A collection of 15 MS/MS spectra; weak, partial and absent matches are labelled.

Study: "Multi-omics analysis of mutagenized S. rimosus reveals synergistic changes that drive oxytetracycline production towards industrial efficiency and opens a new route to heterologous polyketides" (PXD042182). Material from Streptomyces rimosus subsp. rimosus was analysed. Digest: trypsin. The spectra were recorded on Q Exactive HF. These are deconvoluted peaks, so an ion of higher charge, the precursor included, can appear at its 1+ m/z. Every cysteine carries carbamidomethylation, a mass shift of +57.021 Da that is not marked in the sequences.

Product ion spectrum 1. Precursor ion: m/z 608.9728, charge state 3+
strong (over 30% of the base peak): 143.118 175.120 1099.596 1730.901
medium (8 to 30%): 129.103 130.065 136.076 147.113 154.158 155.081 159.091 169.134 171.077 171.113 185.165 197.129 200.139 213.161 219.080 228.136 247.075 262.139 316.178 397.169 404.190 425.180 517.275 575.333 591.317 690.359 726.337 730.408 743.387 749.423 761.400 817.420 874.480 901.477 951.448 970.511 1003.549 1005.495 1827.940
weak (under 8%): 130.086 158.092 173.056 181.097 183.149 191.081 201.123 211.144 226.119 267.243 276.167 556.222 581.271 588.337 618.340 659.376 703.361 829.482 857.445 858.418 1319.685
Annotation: a2+ = 143.12, y1-NH3+ = 158.09, imm(W) = 159.09, b2+ = 171.11, y1+ = 175.12, a3+ = 200.14, b3+ = 228.14, y2+ = 276.17, GTEH internal = 425.18, y4+ = 575.33, y5+ = 690.36, b7+ = 726.34, y6-H2O+ = 743.39, y6+ = 761.40, y7-NH3+ = 857.45, y7+ = 874.48, b9+ = 951.45, y9+ = 1099.60
Suggested sequence: GLGTEHMPQIADWITR, confident
Modified residues: none; Elemental formula: C80H125N23O24S; Cleavages seen: 9 of 15; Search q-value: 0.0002; Protein: Serine hydroxymethyltransferase (glyA3, A0ABY3YZP1)

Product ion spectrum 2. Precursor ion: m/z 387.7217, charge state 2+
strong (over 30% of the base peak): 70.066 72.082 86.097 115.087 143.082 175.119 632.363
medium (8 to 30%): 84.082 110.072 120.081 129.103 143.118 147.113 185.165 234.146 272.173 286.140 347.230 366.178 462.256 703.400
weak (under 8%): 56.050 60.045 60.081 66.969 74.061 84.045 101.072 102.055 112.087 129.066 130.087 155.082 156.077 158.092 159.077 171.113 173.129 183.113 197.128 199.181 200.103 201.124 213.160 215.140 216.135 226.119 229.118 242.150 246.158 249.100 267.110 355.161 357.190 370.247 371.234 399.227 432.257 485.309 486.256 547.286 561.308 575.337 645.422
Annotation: imm(S) = 60.05, imm(K-NH3) = 84.08, imm(L/I) = 86.10, AG-CO internal = 101.07, a2+ = 115.09, AG internal = 129.07, y1-H2O+ = 129.10, y1-NH3+ = 130.09, b2+ = 143.08, GL-CO internal = 143.12, y1+ = 147.11, GL internal = 171.11, LS-CO internal = 173.13, LS-H2O internal = 183.11, b3+ = 200.10, LS internal = 201.12, y2-H2O+ = 216.14, LD internal = 229.12, y2+ = 234.15, AGL internal = 242.15, GLD internal = 286.14, y3+ = 347.23, GLDL internal = 399.23, y4+ = 462.26, y5+ = 575.34, y6+ = 632.36, y7+ = 703.40
Suggested sequence: AAGLDLSK, confident
Modified residues: none; Elemental formula: C33H59N9O12; Cleavages seen: 7 of 7; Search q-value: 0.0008; Protein: Transaldolase (tal2, A0ABY3ZE15)

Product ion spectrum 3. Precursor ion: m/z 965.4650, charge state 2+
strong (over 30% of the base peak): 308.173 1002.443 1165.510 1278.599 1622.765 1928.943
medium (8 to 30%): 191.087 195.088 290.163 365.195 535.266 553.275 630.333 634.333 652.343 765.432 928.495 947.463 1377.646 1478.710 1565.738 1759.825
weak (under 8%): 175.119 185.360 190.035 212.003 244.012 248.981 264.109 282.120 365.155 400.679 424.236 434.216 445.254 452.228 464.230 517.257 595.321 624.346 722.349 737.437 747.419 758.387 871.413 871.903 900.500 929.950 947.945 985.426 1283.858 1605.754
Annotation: y1+ = 175.12, HG internal = 195.09, HGS-H2O internal = 264.11, HGS internal = 282.12, b3-H2O+ = 290.16, b3+ = 308.17, b4+ = 365.20, b5-H2O+ = 434.22, y4+ = 445.25, b5+ = 452.23, b6-H2O+ = 535.27, b6+ = 553.28, a7+ = 624.35, y6+ = 630.33, b7-H2O+ = 634.33, b7+ = 652.34, a8+ = 737.44, b8-H2O+ = 747.42, b8+ = 765.43, y16-H2O++ = 871.41, y16-NH3++ = 871.90, a9+ = 900.50, b9+ = 928.50, y17++ = 929.95, y9-NH3+ = 985.43, y9+ = 1002.44, y10+ = 1165.51, y11+ = 1278.60, y13+ = 1478.71, y14+ = 1565.74, y15+ = 1622.77, y16+ = 1759.83
Suggested sequence: AVHGSTVLYPCDANQAAR, confident
Modified residues: only the fixed ones; Elemental formula: C81H128N26O27S; Cleavages seen: 12 of 17; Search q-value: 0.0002; Protein: Transketolase 2 (tktB, A0ABY3YVY9)

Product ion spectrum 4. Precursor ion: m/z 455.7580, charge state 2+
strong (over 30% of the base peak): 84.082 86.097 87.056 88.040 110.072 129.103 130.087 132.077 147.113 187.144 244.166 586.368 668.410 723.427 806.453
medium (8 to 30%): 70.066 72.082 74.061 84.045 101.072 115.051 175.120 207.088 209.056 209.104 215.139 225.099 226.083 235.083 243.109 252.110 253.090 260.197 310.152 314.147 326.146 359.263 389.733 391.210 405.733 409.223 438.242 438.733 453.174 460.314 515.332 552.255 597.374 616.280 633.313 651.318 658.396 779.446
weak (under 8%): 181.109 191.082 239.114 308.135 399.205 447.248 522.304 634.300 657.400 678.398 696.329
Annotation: imm(V) = 72.08, imm(T) = 74.06, imm(Q-NH3) = 84.05, imm(K-NH3) = 84.08, imm(L/I) = 86.10, a1+ = 87.06, imm(Q) = 101.07, imm(H) = 110.07, y1-H2O+ = 129.10, y1-NH3+ = 130.09, y1+ = 147.11, AH-CO internal = 181.11, AH internal = 209.10, b2-H2O+ = 225.10, b2-NH3+ = 226.08, HT internal = 239.11, b2+ = 243.11, y2+ = 260.20, AHT internal = 310.15, b3+ = 314.15, y3+ = 359.26, y7-H2O++ = 389.73, AHTV internal = 409.22, parent-NH3++ = 447.25, y4+ = 460.31, b5+ = 552.26, y5+ = 597.37, b6-H2O+ = 633.31, b6-NH3+ = 634.30, b6+ = 651.32, y6+ = 668.41, y7-NH3+ = 779.45
Suggested sequence: NQAHTVIK, confident
Modified residues: none; Elemental formula: C39H67N13O12; Cleavages seen: 6 of 7; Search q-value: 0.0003; Protein: Translation initiation factor IF-3 (infC, A0ABY3ZBD8)

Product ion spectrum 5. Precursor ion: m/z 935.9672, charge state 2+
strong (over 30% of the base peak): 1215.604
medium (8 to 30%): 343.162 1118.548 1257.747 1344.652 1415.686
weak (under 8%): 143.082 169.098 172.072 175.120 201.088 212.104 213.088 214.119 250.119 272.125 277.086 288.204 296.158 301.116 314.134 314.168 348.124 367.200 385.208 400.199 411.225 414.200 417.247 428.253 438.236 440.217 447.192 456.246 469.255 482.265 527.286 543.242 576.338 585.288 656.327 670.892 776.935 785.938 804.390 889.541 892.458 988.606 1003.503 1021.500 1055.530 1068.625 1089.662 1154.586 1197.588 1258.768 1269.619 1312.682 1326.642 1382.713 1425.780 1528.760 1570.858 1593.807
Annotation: b2+ = 143.08, y1+ = 175.12, AE internal = 201.09, b3+ = 214.12, AAE internal = 272.13, y2+ = 288.20, b4+ = 343.16, AAEI internal = 385.21, IAEP internal = 411.23, y3+ = 417.25, a5+ = 428.25, b5-H2O+ = 438.24, b5+ = 456.25, b6+ = 527.29, b7+ = 656.33, y8+ = 892.46, y9+ = 1021.50, y10+ = 1118.55, y11-H2O+ = 1197.59, y11+ = 1215.60, y12-H2O+ = 1326.64, y12+ = 1344.65, y13+ = 1415.69, y14+ = 1528.76
Suggested sequence: AAAEIAEPPEGFGVDELR, confident
Modified residues: none; Elemental formula: C82H127N21O29; Cleavages seen: 12 of 17; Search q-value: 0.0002; Protein: SMI1 / KNR4 family protein (SRIMR7_24510, A0ABY3Z5E2)

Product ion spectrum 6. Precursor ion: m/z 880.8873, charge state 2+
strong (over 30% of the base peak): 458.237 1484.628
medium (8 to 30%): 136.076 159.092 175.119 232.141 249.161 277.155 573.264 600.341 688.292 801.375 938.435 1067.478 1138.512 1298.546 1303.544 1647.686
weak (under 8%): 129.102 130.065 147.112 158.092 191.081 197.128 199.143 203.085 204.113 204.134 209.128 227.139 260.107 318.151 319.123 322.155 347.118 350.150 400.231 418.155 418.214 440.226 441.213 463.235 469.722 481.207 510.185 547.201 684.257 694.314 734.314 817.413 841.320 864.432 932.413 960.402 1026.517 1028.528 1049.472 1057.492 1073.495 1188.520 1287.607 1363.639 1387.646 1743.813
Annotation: imm(Y) = 136.08, y1-NH3+ = 158.09, imm(W) = 159.09, y1+ = 175.12, y2+ = 232.14, a2+ = 249.16, b2+ = 277.16, WC-CO internal = 319.12, YW-CO internal = 322.16, WC internal = 347.12, YW internal = 350.15, WCA internal = 418.16, y4-H2O+ = 440.23, y4-NH3+ = 441.21, y4+ = 458.24, b3+ = 463.24, y8++ = 469.72, HLDD internal = 481.21, YWC internal = 510.19, WCAE internal = 547.20, y5+ = 573.26, y6+ = 688.29, y7+ = 801.38, a7+ = 932.41, y8+ = 938.44, b7+ = 960.40, y9-H2O+ = 1049.47, y9+ = 1067.48, b8+ = 1073.50, y10+ = 1138.51, b9+ = 1188.52, y11+ = 1298.55, b10+ = 1303.54, y12+ = 1484.63, y13+ = 1647.69
Suggested sequence: IYWCAEHLDDPEGR, confident
Modified residues: only the fixed ones; Elemental formula: C77H109N21O25S; Cleavages seen: 12 of 13; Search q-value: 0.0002; Protein: CDP-glycerol:poly(Glycerophosphate) glycerophosphotransferase (tagF1, A0ABY3Z5T2)

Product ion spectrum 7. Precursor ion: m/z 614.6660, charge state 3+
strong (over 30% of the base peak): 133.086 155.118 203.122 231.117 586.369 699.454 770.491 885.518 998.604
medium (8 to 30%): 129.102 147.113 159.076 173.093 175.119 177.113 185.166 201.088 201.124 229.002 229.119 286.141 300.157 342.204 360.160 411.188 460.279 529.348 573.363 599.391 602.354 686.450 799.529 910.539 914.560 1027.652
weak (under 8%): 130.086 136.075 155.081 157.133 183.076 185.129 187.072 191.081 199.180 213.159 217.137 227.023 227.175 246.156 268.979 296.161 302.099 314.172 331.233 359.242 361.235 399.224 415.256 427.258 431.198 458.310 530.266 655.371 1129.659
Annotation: y1-H2O+ = 129.10, y1-NH3+ = 130.09, y1+ = 147.11, a2+ = 159.08, b2+ = 187.07, y2-NH3+ = 201.12, b3+ = 302.10, y7-H2O++ = 342.20, y6+ = 602.35
Suggested sequence: DADAVLAALAETVGEVVAK, tentative

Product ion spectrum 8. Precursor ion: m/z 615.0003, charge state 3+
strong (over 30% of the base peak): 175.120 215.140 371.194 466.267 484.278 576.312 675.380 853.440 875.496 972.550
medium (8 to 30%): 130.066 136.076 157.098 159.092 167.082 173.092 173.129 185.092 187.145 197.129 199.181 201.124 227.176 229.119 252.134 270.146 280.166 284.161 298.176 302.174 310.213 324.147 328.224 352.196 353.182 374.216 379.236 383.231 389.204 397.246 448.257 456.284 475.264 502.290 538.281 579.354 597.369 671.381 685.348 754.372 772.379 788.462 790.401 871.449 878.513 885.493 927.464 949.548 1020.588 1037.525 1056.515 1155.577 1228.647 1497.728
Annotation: PS-CO internal = 157.10, imm(W) = 159.09, PS-H2O internal = 167.08, TA internal = 173.09, SL-CO internal = 173.13, y1+ = 175.12, PS internal = 185.09, a2+ = 187.15, b2-H2O+ = 197.13, SL internal = 201.12, b2+ = 215.14, PSL-H2O internal = 280.17, SVP internal = 284.16, PSL internal = 298.18, VTT internal = 302.17, HW internal = 324.15, b3+ = 352.20, SVPS internal = 371.19, y3+ = 374.22, VPSL internal = 397.25, y4+ = 475.26, b4+ = 538.28, y5+ = 576.31, y6+ = 675.38, b5+ = 685.35, b6-H2O+ = 754.37, b6+ = 772.38, y7+ = 788.46, b7-H2O+ = 853.44, b7+ = 871.45, y8+ = 875.50, y9+ = 972.55, b9-H2O+ = 1037.53
Suggested sequence: LTHWFSVPSLVTTAQR, confident
Modified residues: none; Elemental formula: C85H131N23O23; Cleavages seen: 13 of 15; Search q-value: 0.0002; Protein: Linear gramicidin synthase subunit D (lgrD5, A0ABY3YZT7)

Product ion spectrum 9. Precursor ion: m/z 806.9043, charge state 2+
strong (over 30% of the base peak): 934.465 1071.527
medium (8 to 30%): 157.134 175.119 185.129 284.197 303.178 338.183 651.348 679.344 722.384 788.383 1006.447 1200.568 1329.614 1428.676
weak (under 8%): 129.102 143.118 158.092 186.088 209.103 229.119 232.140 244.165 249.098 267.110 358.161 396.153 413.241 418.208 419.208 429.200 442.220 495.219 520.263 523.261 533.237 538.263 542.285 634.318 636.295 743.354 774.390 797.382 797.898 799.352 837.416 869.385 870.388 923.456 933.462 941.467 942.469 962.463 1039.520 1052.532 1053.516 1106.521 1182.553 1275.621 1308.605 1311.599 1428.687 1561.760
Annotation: a2+ = 157.13, y1-NH3+ = 158.09, y1+ = 175.12, b2+ = 185.13, VE internal = 229.12, EH-H2O internal = 249.10, EH internal = 267.11, b3+ = 284.20, y2+ = 338.18, VEE internal = 358.16, EEH internal = 396.15, b4+ = 413.24, y7++ = 419.21, VEEH internal = 495.22, y4+ = 538.26, b5+ = 542.29, y5-NH3+ = 634.32, y5+ = 651.35, b6+ = 679.34, y6+ = 722.38, parent-H2O++ = 797.90, y7+ = 837.42, y8+ = 934.47, b9+ = 962.46, y9-H2O+ = 1053.52, y9+ = 1071.53, y10-H2O+ = 1182.55, y10+ = 1200.57, b12+ = 1275.62, y11-H2O+ = 1311.60, y11+ = 1329.61, y12+ = 1428.68
Suggested sequence: AIVEEHPDAIAEYR, confident
Modified residues: none; Elemental formula: C71H109N19O24; Cleavages seen: 11 of 13; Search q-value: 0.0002; Protein: Diaminobutyrate--2-oxoglutarate transaminase (ectB, A0ABY3ZE75)

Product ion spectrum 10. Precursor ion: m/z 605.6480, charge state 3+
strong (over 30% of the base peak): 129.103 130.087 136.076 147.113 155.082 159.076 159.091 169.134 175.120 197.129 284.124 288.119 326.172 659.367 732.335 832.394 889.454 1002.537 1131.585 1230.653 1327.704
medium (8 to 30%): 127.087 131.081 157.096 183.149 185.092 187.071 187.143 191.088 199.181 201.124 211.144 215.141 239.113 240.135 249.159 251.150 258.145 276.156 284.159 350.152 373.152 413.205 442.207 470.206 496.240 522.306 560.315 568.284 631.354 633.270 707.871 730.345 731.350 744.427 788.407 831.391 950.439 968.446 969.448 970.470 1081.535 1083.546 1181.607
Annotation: a2+ = 131.08, imm(Y) = 136.08, b2+ = 159.08, y1+ = 175.12, SPV internal = 284.16, b3+ = 288.12, PVE internal = 326.17, SPVE internal = 413.21, y4+ = 522.31, y5+ = 659.37, y12++ = 707.87, y6+ = 788.41, y7+ = 889.45, y8+ = 1002.54, y9+ = 1131.59, y10+ = 1230.65, y11+ = 1327.70
Suggested sequence: TGELSPVEITEHYLAR, confident
Modified residues: none; Elemental formula: C80H127N21O27; Cleavages seen: 12 of 15; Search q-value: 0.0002; Protein: 6-aminohexanoate-cyclic-dimer hydrolase (nylA1, A0ABY3ZB06)

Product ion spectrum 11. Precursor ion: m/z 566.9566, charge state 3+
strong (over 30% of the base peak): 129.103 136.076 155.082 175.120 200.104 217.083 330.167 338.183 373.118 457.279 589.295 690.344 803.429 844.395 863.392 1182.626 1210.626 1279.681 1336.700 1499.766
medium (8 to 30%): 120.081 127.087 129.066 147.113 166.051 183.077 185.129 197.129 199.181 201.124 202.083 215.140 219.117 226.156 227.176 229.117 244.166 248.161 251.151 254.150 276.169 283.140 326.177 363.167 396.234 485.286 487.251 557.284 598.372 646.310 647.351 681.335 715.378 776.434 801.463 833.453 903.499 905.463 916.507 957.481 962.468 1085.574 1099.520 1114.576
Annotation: imm(Y) = 136.08, y1+ = 175.12, b2-NH3+ = 183.08, b2+ = 200.10, b3+ = 363.17, y10+ = 1085.57, y11+ = 1182.63, y12+ = 1279.68, y13+ = 1336.70, y14+ = 1499.77
Suggested sequence: AQYGPPPGSAAEELRR, fairly confident
Modified residues: none; Elemental formula: C73H115N23O24; Cleavages seen: 6 of 15; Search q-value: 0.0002; Protein: DUF5304 domain-containing protein (SRIMR7_30370, A0ABY3ZAA6)

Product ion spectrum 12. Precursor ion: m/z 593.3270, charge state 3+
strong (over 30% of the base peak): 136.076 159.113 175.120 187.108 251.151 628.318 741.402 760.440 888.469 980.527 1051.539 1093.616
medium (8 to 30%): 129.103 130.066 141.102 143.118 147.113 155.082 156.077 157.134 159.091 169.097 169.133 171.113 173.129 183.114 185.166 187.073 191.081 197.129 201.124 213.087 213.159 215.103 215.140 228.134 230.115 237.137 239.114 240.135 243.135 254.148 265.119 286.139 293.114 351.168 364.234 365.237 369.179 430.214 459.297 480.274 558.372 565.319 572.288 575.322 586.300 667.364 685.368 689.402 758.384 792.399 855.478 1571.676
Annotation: y1-H2O+ = 129.10, imm(Y) = 136.08, y1+ = 147.11, a2+ = 159.11, b2-H2O+ = 169.10, b2+ = 187.11, HLI internal = 364.23, AMVQ internal = 430.21, y4+ = 459.30, b5+ = 572.29, b6-H2O+ = 667.36, b6+ = 685.37, y6+ = 689.40, y7+ = 760.44, b8+ = 855.48, y9+ = 980.53, y10+ = 1093.62
Suggested sequence: VSFTHLIGYAMVQALK, confident
Modified residues: none; Elemental formula: C83H132N20O21S; Cleavages seen: 9 of 15; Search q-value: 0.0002; Protein: Multifunctional 2-oxoglutarate metabolism enzyme (kgd, A0ABY3YYC2)

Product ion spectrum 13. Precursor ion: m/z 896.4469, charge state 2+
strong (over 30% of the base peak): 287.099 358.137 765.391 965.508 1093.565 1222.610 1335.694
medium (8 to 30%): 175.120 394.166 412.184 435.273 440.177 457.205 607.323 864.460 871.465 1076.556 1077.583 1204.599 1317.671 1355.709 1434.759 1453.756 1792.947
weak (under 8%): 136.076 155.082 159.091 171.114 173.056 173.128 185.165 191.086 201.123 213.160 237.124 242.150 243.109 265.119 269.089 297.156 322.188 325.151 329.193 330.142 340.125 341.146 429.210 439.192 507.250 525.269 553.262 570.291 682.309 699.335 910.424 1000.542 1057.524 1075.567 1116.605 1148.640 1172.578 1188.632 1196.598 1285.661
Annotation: AV internal = 171.11, b2+ = 173.06, TV-CO internal = 173.13, y1+ = 175.12, VL-CO internal = 185.17, TV internal = 201.12, VL internal = 213.16, GNA internal = 243.11, b3-H2O+ = 269.09, b3+ = 287.10, y2+ = 322.19, a4+ = 330.14, b4-H2O+ = 340.13, b4+ = 358.14, a5+ = 429.21, y3+ = 435.27, b5-H2O+ = 439.19, b5-NH3+ = 440.18, b5+ = 457.21, b6-NH3+ = 553.26, b6+ = 570.29, y5+ = 607.32, b7-NH3+ = 682.31, b7+ = 699.34, y7+ = 765.39, y8+ = 864.46, b9-H2O+ = 910.42, y9+ = 965.51, y10+ = 1093.57, y11-H2O+ = 1204.60, y11+ = 1222.61, y12+ = 1335.69, y13+ = 1434.76
Suggested sequence: DGNAVLEQTVSAGDIFR, confident
Modified residues: none; Elemental formula: C76H122N22O28; Cleavages seen: 13 of 16; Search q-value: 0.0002; Protein: Isocitrate dehydrogenase [NADP] (icd2, A0ABY3ZAJ5)

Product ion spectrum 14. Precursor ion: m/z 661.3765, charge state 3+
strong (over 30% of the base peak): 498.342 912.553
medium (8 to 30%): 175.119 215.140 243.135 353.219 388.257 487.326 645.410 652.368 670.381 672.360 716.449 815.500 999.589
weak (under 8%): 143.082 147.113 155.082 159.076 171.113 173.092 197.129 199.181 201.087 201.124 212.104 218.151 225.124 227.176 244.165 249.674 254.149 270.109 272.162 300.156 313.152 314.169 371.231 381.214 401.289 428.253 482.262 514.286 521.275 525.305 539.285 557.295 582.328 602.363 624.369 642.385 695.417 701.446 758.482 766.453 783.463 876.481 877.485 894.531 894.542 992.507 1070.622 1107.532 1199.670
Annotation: y1+ = 147.11, PG internal = 155.08, TG internal = 159.08, LG internal = 171.11, EA-CO internal = 173.09, II-CO internal = 199.18, EA internal = 201.09, y2-NH3+ = 201.12, PGG internal = 212.10, a2+ = 215.14, y2+ = 218.15, b2-H2O+ = 225.12, II internal = 227.18, b2+ = 243.14, y5++ = 244.17, a3+ = 272.16, b3+ = 300.16, ASPG internal = 313.15, y4-NH3+ = 371.23, b4-H2O+ = 381.21, y4+ = 388.26, b5-H2O+ = 482.26, y5+ = 487.33, PGGTLV internal = 525.31, b6-H2O+ = 539.29, b6+ = 557.30, a7+ = 642.39, b7-H2O+ = 652.37, b7+ = 670.38, y8+ = 758.48, b8+ = 783.46, y9+ = 815.50, y10-H2O+ = 894.54, y10+ = 912.55, y11+ = 999.59, y12+ = 1070.62, y13+ = 1199.67
Suggested sequence: ELGVTGIIEASPGGTLVGIAK, confident
Modified residues: none; Elemental formula: C88H152N22O29; Cleavages seen: 14 of 20; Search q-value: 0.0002; Protein: [acyl-carrier-protein] S-malonyltransferase (fabD, A0ABY3Z7P4)

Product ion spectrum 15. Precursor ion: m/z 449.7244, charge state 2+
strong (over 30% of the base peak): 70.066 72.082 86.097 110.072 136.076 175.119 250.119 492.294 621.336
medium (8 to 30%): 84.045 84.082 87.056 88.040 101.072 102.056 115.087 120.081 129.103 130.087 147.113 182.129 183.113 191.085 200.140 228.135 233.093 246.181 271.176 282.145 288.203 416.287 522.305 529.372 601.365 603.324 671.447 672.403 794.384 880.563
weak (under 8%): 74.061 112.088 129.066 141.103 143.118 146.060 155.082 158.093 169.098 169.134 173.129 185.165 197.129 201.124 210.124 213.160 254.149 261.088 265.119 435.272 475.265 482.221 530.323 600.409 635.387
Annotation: imm(E-H2O) = 84.05, imm(L/I) = 86.10, a1+ = 87.06, imm(E) = 102.06, imm(R-NH3) = 112.09, imm(F) = 120.08, imm(Y) = 136.08, y1-NH3+ = 158.09, y1+ = 175.12, a2+ = 250.12, b2-NH3+ = 261.09, y2-NH3+ = 271.18, y2+ = 288.20, y3+ = 435.27, y4-NH3+ = 475.27, y4+ = 492.29, y5-H2O+ = 603.32, y5+ = 621.34
Suggested sequence: NYEGFLR, confident
Modified residues: none; Elemental formula: C41H59N11O12; Cleavages seen: 5 of 6; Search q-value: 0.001; Protein: Protein translocase subunit SecY (secY, A0ABY3Z3L5)